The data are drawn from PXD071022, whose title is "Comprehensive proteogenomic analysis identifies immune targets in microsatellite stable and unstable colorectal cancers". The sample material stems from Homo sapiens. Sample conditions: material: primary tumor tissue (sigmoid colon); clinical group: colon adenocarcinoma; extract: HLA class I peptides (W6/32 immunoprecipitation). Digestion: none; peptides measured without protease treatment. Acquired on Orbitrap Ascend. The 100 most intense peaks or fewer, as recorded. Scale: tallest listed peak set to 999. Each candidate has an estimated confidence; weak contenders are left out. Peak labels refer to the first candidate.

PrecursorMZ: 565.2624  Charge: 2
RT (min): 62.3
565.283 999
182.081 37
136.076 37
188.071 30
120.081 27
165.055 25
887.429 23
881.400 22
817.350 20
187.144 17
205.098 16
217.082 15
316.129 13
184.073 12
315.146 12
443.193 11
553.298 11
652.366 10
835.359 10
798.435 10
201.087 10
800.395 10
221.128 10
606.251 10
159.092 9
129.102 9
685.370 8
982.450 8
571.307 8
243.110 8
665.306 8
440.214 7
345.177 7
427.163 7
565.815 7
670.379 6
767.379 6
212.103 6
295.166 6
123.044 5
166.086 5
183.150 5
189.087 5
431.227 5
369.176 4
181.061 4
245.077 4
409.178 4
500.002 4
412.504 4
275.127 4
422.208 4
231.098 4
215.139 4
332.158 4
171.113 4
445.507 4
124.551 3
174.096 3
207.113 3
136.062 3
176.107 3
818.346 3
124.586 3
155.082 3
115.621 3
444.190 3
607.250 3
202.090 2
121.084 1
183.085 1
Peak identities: 182.081 y1, 295.166 y2, 201.087 b2, 443.193 b4, 606.251 b5, 835.359 b7, 817.350 b7-H2O, 136.076 Imm-Y, 183.085 y1 M+1, 202.090 b2 M+1, 607.250 b5 M+1
Proposed sequence: AENQYQTLY 0.99
Mods: none
Error: +1.3 ppm
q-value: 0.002
Source protein: Receptor tyrosine-protein kinase erbB-3 (ERBB3, P21860)
Residues: 42-50
Protein's organism: Homo sapiens
Observed mass: 1128.510 Da
Residues the ladder does not order: A1-E2, N3-Q4, Q6-T7